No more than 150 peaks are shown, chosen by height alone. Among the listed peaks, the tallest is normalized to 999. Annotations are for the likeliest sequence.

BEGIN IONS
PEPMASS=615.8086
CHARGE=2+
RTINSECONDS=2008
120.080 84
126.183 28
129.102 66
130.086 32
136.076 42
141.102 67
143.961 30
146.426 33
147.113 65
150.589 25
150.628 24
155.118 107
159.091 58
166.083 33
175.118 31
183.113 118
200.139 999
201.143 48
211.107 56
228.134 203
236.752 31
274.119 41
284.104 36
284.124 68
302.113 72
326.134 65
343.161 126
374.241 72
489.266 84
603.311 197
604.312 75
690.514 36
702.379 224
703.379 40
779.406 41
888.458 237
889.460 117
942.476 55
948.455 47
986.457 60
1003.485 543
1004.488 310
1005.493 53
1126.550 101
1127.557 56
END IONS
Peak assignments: 147.11 [y1 +K], 374.24 [y3 +NL], 489.27 [y4 +D], 603.31 [y5 +N], 702.38 [y6 +V], 888.46 [y7 +W], 1003.49 [y8 +D], 228.13 [b2 +NI], 343.16 [b3 +D], 129.10 [y1-H2O], 130.09 [y1-NH3], 986.46 [y8-NH3], 211.11 [b2-NH3], 326.13 [b3-NH3], 200.14 [a2], 274.12 [internal DW-CO], 302.11 [internal DW], 159.09 [W immonium], 201.14 [a2 13C], 604.31 [y5 13C], 703.38 [y6 13C], 889.46 [y7 13C], 1004.49 [y8 13C], 1005.49 [y8 13C2]
First choice: NIDWVNDNLK
Confidence: very high, 99%
PTMs: none
Calculated monoisotopic mass: 1229.6041 Da
Mass error: -1.1 ppm
Share of listed intensity explained: 78%
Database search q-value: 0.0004
Taxon: Flavobacterium johnsoniae
Neutral mass: 1229.603 Da
Order taken from the database: N1-I2, N8-L9

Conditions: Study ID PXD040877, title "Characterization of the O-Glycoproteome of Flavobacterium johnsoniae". The sample material stems from Flavobacterium johnsoniae UW101. Conditions of this sample: strain: UW101; extract: SDS-PAGE gel bands, trypsin digest. Digestion enzyme: trypsin. MS instrument: Orbitrap Fusion Lumos.